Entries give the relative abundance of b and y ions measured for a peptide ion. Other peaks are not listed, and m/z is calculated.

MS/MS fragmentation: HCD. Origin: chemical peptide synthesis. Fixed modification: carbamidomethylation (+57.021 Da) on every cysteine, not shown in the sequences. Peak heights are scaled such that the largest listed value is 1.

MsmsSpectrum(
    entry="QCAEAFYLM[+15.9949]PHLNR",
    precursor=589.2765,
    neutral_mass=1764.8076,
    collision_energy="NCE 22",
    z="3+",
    peakList=[
    (289.096, 0.19, "b2"),
    (289.162, 0.03, "y2"),
    (318.682, 0.19, "y5++"),
    (360.134, 0.03, "b3"),
    (392.200, 0.16, "y6++"),
    (448.742, 0.26, "y7++"),
    (530.274, 0.65, "y8++"),
    (539.305, 0.03, "y4"),
    (603.808, 0.87, "y9++"),
    (636.358, 0.65, "y5"),
    (639.327, 1.00, "y10++"),
    (703.848, 0.45, "y11++"),
    (739.366, 0.58, "y12++"),
    (783.393, 0.13, "y6"),
    (819.382, 0.06, "y13++"),
    (870.345, 0.06, "b7"),
    (896.477, 0.06, "y7")
]
)

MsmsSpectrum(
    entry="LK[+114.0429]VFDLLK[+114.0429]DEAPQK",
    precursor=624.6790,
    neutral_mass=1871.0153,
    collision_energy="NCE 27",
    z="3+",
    peakList=[
    (147.113, 0.17, "y1"),
    (275.171, 0.05, "y2"),
    (356.229, 0.21, "b2"),
    (372.224, 0.61, "y3"),
    (415.742, 0.05, "b6++"),
    (443.261, 0.26, "y4"),
    (455.298, 0.14, "b3"),
    (465.238, 0.61, "y7++"),
    (521.780, 0.30, "y8++"),
    (572.304, 0.25, "y5"),
    (578.322, 0.17, "y9++"),
    (593.353, 0.19, "b8++"),
    (602.366, 0.07, "b4"),
    (635.836, 0.06, "y10++"),
    (650.867, 0.08, "b9++"),
    (687.331, 1.00, "y6"),
    (709.370, 0.09, "y11++"),
    (715.388, 0.06, "b10++"),
    (717.393, 0.38, "b5"),
    (750.906, 0.19, "b11++"),
    (758.904, 0.28, "y12++"),
    (799.433, 0.05, "b12++"),
    (830.477, 0.75, "b6"),
    (863.462, 0.07, "b13++"),
    (879.973, 0.18, "y13++"),
    (929.469, 0.73, "y7"),
    (943.561, 0.52, "b7"),
    (1042.553, 0.11, "y8"),
    (1185.699, 0.03, "b8"),
    (1270.664, 0.03, "y10"),
    (1500.806, 0.03, "b11")
]
)

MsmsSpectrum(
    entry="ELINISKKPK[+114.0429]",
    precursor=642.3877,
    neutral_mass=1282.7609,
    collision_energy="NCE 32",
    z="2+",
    peakList=[
    (243.134, 0.52, "b2"),
    (261.156, 0.08, "y1"),
    (351.219, 0.01, "y5++"),
    (356.218, 0.09, "b3"),
    (358.208, 1.00, "y2"),
    (407.761, 0.05, "y6++"),
    (464.782, 0.26, "y7++"),
    (470.261, 0.18, "b4"),
    (486.303, 0.30, "y3"),
    (512.313, 0.01, "b9++"),
    (521.324, 0.36, "y8++"),
    (577.866, 0.08, "y9++"),
    (583.345, 0.08, "b5"),
    (614.398, 0.13, "y4"),
    (701.430, 0.64, "y5"),
    (814.515, 0.25, "y6"),
    (926.567, 0.05, "b8"),
    (928.557, 0.46, "y7"),
    (1023.620, 0.02, "b9"),
    (1041.641, 0.15, "y8")
]
)

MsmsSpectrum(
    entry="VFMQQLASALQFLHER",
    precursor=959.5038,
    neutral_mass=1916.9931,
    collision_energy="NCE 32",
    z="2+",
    peakList=[
    (175.119, 0.16, "y1"),
    (247.144, 0.33, "b2"),
    (304.162, 0.07, "y2"),
    (378.185, 0.07, "b3"),
    (441.220, 0.26, "y3"),
    (506.243, 0.10, "b4"),
    (554.305, 0.22, "y4"),
    (634.302, 0.07, "b5"),
    (701.373, 0.25, "y5"),
    (747.386, 0.07, "b6"),
    (818.423, 0.06, "b7"),
    (829.432, 0.24, "y6"),
    (942.516, 0.29, "y7"),
    (1013.553, 0.25, "y8"),
    (1100.585, 0.62, "y9"),
    (1171.622, 1.00, "y10"),
    (1284.706, 0.54, "y11"),
    (1412.765, 0.33, "y12"),
    (1540.823, 0.09, "y13")
]
)

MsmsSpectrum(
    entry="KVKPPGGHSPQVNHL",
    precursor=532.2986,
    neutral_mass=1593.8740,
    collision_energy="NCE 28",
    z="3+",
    peakList=[
    (132.102, 0.08, "y1"),
    (228.171, 0.21, "b2"),
    (269.161, 0.12, "y2"),
    (354.195, 0.21, "y6++"),
    (356.266, 0.18, "b3"),
    (383.204, 0.05, "y3"),
    (397.711, 0.08, "y7++"),
    (401.240, 0.23, "b8++"),
    (444.756, 0.49, "b9++"),
    (466.241, 0.07, "y8++"),
    (482.272, 0.04, "y4"),
    (557.312, 0.04, "b11++"),
    (571.789, 0.10, "y11++"),
    (606.846, 0.05, "b12++"),
    (620.315, 1.00, "y12++"),
    (663.867, 0.22, "b13++"),
    (684.363, 0.47, "y13++"),
    (707.383, 0.44, "y6"),
    (732.397, 0.10, "b14++"),
    (794.416, 0.15, "y7"),
    (801.473, 0.04, "b8"),
    (888.505, 0.07, "b9")
]
)

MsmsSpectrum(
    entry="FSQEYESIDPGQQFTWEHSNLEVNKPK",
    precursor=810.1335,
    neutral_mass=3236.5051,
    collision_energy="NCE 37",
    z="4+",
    peakList=[
    (147.113, 0.17, "y1"),
    (235.108, 0.09, "b2"),
    (244.166, 1.00, "y2"),
    (363.166, 0.10, "b3"),
    (372.261, 0.15, "y3"),
    (486.303, 0.17, "y4"),
    (492.209, 0.29, "b4"),
    (583.320, 0.15, "y10++"),
    (585.372, 0.16, "y5"),
    (647.841, 0.07, "y11++"),
    (655.272, 0.15, "b5"),
    (681.341, 0.02, "y17+++"),
    (713.692, 0.10, "y18+++"),
    (714.414, 0.15, "y6"),
    (740.881, 0.08, "y12++"),
    (791.405, 0.15, "y13++"),
    (827.499, 0.05, "y7"),
    (864.939, 0.10, "y14++"),
    (871.347, 0.05, "b7"),
    (928.968, 0.06, "y15++"),
    (941.541, 0.11, "y8"),
    (992.997, 0.04, "y16++"),
    (1021.508, 0.08, "y17++"),
    (1028.573, 0.26, "y9"),
    (1070.035, 0.16, "y18++"),
    (1099.458, 0.03, "b9"),
    (1165.632, 0.17, "y10"),
    (1294.675, 0.13, "y11"),
    (1480.754, 0.05, "y12"),
    (1581.802, 0.06, "y13")
]
)

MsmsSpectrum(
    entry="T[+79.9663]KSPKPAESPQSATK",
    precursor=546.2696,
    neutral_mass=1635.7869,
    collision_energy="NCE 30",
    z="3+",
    peakList=[
    (147.113, 0.13, "y1"),
    (248.160, 0.13, "y2"),
    (316.174, 0.36, "y6++"),
    (319.198, 0.03, "y3"),
    (359.690, 0.14, "y7++"),
    (406.230, 0.12, "y4"),
    (508.256, 0.73, "y10++"),
    (534.288, 0.08, "y5"),
    (572.304, 0.17, "y11++"),
    (620.830, 0.40, "y12++"),
    (631.341, 0.70, "y6"),
    (664.346, 1.00, "y13++"),
    (718.373, 0.38, "y7"),
    (728.394, 0.09, "y14++"),
    (847.416, 0.21, "y8"),
    (918.453, 0.10, "y9"),
    (1015.505, 0.63, "y10"),
    (1143.600, 0.02, "y11")
]
)

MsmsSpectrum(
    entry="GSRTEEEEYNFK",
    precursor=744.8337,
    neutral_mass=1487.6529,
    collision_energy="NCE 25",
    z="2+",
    peakList=[
    (147.113, 0.57, "y1"),
    (294.181, 0.70, "y2"),
    (301.162, 0.11, "b3"),
    (408.224, 0.30, "y3"),
    (531.252, 0.16, "b5"),
    (571.287, 0.46, "y4"),
    (598.247, 0.16, "b10++"),
    (660.295, 0.29, "b6"),
    (671.781, 0.31, "b11++"),
    (789.337, 0.34, "b7"),
    (918.380, 0.78, "b8"),
    (1081.443, 0.47, "b9"),
    (1195.486, 1.00, "b10"),
    (1342.555, 0.52, "b11")
]
)

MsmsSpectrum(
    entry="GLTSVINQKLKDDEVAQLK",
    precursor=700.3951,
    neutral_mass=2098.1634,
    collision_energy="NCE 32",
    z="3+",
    peakList=[
    (147.113, 0.37, "y1"),
    (171.113, 0.55, "b2"),
    (260.197, 0.32, "y2"),
    (272.160, 0.23, "b3"),
    (388.255, 0.16, "y3"),
    (458.261, 0.13, "b5"),
    (459.293, 0.27, "y4"),
    (558.361, 0.15, "y5"),
    (687.404, 0.17, "y6"),
    (764.920, 0.31, "y13++"),
    (802.430, 0.22, "y7"),
    (813.446, 0.12, "b8"),
    (821.462, 1.00, "y14++"),
    (870.996, 0.30, "y15++"),
    (914.512, 0.51, "y16++"),
    (917.457, 0.33, "y8"),
    (965.036, 0.45, "y17++"),
    (1045.552, 0.08, "y9")
]
)

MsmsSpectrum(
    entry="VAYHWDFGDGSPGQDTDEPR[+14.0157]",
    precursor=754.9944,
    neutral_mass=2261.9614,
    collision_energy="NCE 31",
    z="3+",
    peakList=[
    (171.113, 0.01, "b2"),
    (189.135, 0.02, "y1"),
    (286.187, 0.32, "y2"),
    (415.230, 0.13, "y3"),
    (471.235, 0.08, "b4"),
    (514.736, 1.00, "y9++"),
    (530.257, 0.09, "y4"),
    (546.233, 0.02, "b9++"),
    (558.252, 0.06, "y10++"),
    (574.743, 0.01, "b10++"),
    (631.305, 0.17, "y5"),
    (644.276, 0.01, "y12++"),
    (657.314, 0.08, "b5"),
    (746.332, 0.33, "y6"),
    (772.341, 0.12, "b6"),
    (874.390, 0.12, "y7"),
    (919.410, 0.11, "b7"),
    (931.412, 0.34, "y8"),
    (976.431, 0.05, "b8"),
    (1028.464, 0.45, "y9"),
    (1091.458, 0.09, "b9"),
    (1148.480, 0.10, "b10"),
    (1235.512, 0.24, "b11"),
    (1389.586, 0.01, "b13")
]
)

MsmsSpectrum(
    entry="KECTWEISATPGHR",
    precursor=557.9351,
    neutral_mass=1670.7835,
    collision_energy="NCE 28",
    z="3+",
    peakList=[
    (175.119, 0.06, "y1"),
    (233.630, 0.29, "y4++"),
    (258.145, 0.01, "b2"),
    (284.154, 0.11, "y5++"),
    (312.178, 0.01, "y2"),
    (319.672, 0.01, "y6++"),
    (353.155, 0.07, "b5++"),
    (363.188, 0.10, "y7++"),
    (369.199, 0.05, "y3"),
    (417.676, 0.08, "b6++"),
    (418.175, 0.05, "b3"),
    (419.730, 0.05, "y8++"),
    (466.252, 1.00, "y4"),
    (474.218, 0.03, "b7++"),
    (484.251, 0.01, "y9++"),
    (517.734, 0.10, "b8++"),
    (519.223, 0.06, "b4"),
    (553.253, 0.01, "b9++"),
    (567.300, 0.32, "y5"),
    (603.777, 0.08, "b10++"),
    (638.337, 0.26, "y6"),
    (680.814, 0.02, "b12++"),
    (705.302, 0.17, "b5"),
    (725.369, 0.58, "y7"),
    (772.352, 0.02, "y13++"),
    (834.345, 0.53, "b6"),
    (838.453, 0.11, "y8"),
    (947.429, 0.16, "b7"),
    (967.496, 0.02, "y9"),
    (1034.461, 0.05, "b8"),
    (1105.498, 0.08, "b9"),
    (1206.546, 0.03, "b10")
]
)

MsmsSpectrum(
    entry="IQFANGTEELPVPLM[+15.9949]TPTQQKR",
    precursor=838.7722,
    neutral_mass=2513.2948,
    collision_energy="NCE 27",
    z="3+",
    peakList=[
    (175.119, 0.07, "y1"),
    (242.150, 0.77, "b2"),
    (379.219, 0.03, "y6++"),
    (389.218, 0.24, "b3"),
    (431.272, 0.02, "y3"),
    (460.255, 0.08, "b4"),
    (503.261, 0.08, "y8++"),
    (559.803, 0.05, "y9++"),
    (574.298, 0.04, "b5"),
    (608.329, 1.00, "y10++"),
    (631.320, 0.03, "b6"),
    (706.390, 0.48, "y12++"),
    (757.432, 0.26, "y6"),
    (762.932, 0.14, "y13++"),
    (827.453, 0.08, "y14++"),
    (858.479, 0.15, "y7"),
    (861.410, 0.03, "b8"),
    (891.975, 0.15, "y15++"),
    (942.498, 0.08, "y16++"),
    (971.009, 0.23, "y17++"),
    (990.453, 0.11, "b9"),
    (1005.515, 0.12, "y8"),
    (1028.031, 0.26, "y18++"),
    (1063.549, 0.28, "y19++"),
    (1103.537, 0.09, "b10"),
    (1118.599, 0.05, "y9"),
    (1137.083, 0.66, "y20++"),
    (1200.589, 0.02, "b11"),
    (1201.113, 0.03, "y21++"),
    (1215.651, 0.78, "y10"),
    (1299.658, 0.04, "b12"),
    (1314.720, 0.04, "y11"),
    (1411.773, 0.48, "y12"),
    (1524.857, 0.03, "y13")
]
)

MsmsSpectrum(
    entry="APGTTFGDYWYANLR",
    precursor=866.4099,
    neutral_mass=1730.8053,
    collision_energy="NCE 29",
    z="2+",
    peakList=[
    (169.097, 0.21, "b2"),
    (175.119, 0.13, "y1"),
    (226.119, 0.13, "b3"),
    (288.203, 0.08, "y2"),
    (327.166, 0.25, "b4"),
    (402.246, 0.13, "y3"),
    (428.214, 0.11, "b5"),
    (473.283, 0.25, "y4"),
    (575.282, 0.08, "b6"),
    (632.304, 0.02, "b7"),
    (636.346, 0.34, "y5"),
    (747.331, 0.11, "b8"),
    (822.426, 0.43, "y6"),
    (830.891, 1.00, "y14++"),
    (910.394, 0.06, "b9"),
    (985.489, 0.49, "y7"),
    (1096.473, 0.04, "b10"),
    (1100.516, 0.21, "y8"),
    (1157.537, 0.91, "y9"),
    (1259.537, 0.02, "b11"),
    (1304.606, 0.66, "y10"),
    (1405.654, 0.49, "y11"),
    (1506.701, 0.09, "y12"),
    (1563.723, 0.32, "y13")
]
)